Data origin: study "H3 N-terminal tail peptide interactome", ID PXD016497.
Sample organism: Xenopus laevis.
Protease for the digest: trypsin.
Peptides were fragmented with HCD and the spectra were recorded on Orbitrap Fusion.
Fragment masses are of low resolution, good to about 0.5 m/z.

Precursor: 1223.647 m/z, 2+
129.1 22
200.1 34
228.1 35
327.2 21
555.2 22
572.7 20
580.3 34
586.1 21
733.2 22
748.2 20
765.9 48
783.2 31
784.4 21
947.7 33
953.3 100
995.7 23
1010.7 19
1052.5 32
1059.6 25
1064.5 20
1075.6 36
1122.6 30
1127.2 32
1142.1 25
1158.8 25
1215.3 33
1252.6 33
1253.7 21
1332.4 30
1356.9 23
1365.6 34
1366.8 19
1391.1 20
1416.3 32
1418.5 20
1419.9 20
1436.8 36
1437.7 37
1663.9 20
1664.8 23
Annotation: 733.2 y6; 953.3 y8; 1052.5 y9; 1252.6 y11; 1365.6 y12; 1436.8 y13; 1663.9 y15; 228.1 b2; 327.2 b3; 783.2 b8; 1010.7 b10; 129.1 y1-H2O; 586.1 y5-H2O; 1064.5 b11-NH3; 200.1 a2; 1253.7 y11+i; 1366.8 y12+i; 1437.7 y13+i; 1664.8 y15+i
Match: NLVGADNVNLALSLVGYESELQK (90%)
Modifications: none
Formula: C107H176N28O37
Explained intensity: 50%
Backbone bonds with an ion: 9 of 22
Neutral mass: 2445.279 Da
Order not fixed by the main ion series: N1-L2, G4-V8, N9-L10, S13-L14, G16-Y17, E18-K23